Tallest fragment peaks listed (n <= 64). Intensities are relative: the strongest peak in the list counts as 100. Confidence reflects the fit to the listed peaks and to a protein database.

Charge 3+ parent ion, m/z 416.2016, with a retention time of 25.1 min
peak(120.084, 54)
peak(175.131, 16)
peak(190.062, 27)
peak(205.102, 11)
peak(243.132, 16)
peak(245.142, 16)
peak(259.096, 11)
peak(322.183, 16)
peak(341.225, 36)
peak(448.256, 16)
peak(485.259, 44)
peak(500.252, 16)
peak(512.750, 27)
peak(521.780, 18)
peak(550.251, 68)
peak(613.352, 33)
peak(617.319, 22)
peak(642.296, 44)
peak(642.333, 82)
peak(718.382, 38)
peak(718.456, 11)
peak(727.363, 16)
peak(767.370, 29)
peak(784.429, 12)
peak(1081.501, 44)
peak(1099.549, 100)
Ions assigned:
322.183 y2
485.259 y3
243.132 y3(2+)
613.352 y4
727.363 y5
784.429 y6
1099.549 y9
550.251 y9(2+)
205.102 b2
767.370 y6-17
512.750 y8-18(2+)
1081.501 y9-18
259.096 internal EE
120.084 F immonium
Candidates:
  FGEEGNKYFR: 99%
Modifications: none; Theoretical neutral mass: 1245.5778 Da; Mass error: +4.1 ppm; Matched intensity: 58%; Cleavages seen: 7 of 9; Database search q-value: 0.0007; Neutral mass: 1245.583 Da

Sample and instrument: Species listed for the study: Arabidopsis thaliana and Zea mays. Sucrose-gradient flotation centrifugation of membranes, optional free-flow electrophoresis fractionation, acetone precipitation, overnight trypsin digestion; nanoLC on C18 ChromXP trap and analytical columns (120 min) coupled to a TripleTOF 5600 plus. Proteolytic enzyme: trypsin. Acquisition instrument: TripleTOF 5600.